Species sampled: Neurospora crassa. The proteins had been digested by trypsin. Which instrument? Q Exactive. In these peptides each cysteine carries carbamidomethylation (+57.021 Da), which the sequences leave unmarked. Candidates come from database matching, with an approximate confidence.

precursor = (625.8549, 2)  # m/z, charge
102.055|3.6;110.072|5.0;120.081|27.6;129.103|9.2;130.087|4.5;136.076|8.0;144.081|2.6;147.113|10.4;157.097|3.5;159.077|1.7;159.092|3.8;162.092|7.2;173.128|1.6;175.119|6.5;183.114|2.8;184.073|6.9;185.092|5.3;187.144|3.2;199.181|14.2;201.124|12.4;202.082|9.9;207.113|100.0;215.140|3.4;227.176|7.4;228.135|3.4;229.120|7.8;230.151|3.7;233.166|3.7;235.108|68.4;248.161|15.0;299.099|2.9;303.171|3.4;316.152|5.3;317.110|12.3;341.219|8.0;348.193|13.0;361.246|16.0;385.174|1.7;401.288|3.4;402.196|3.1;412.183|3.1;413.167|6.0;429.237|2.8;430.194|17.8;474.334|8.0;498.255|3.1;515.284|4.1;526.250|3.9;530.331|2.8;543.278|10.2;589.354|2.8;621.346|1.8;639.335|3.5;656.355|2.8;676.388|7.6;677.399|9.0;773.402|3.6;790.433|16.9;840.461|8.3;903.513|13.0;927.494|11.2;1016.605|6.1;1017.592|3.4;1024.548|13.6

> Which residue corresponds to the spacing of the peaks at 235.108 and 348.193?
It works out to 113.085, which fits leucine or isoleucine (L/I) (residue mass 113.084).

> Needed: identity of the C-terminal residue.
The residue is lysine (K).

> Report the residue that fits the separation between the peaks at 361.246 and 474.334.
The interval measures 113.088 and matches leucine or isoleucine (L/I), residue mass 113.084.

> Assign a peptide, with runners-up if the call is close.
SFLLNSDILTK (firm)

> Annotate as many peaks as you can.
a2 (207.113), b2 (235.108), Imm-F (120.081), int LNSD (430.194), y7 (790.433), y3 (361.246), y2 (248.161), int LL-CO (199.181), y8 (903.513), b3 (348.193), int DI-CO (201.124), int NSD (317.110), y1 (147.113), int NS (202.082), y1-H2O (129.103), y4 (474.334), int LLN (341.219), int DI (229.120), y6 (676.388), int LL (227.176), int NS-H2O (184.073), y9 (1016.605), int SDI (316.152), y1-NH3 (130.087), y2-H2O (230.151), y7-NH3 (773.402), int LN (228.135), int LT (215.140), int LT-CO (187.144), int NSD-H2O (299.099), int SDIL (429.237), y5 (589.354)

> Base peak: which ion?
The m/z 207.113 peak is a2, meaning the first 2 residues (SF), charge 1+, minus CO.

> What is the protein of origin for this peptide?
Small ribosomal subunit protein uS3m (var1, P23351), residues 263 to 273.

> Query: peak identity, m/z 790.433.
m/z 790.433 corresponds to y7, i.e. the last 7 residues (NSDILTK), charge 1+.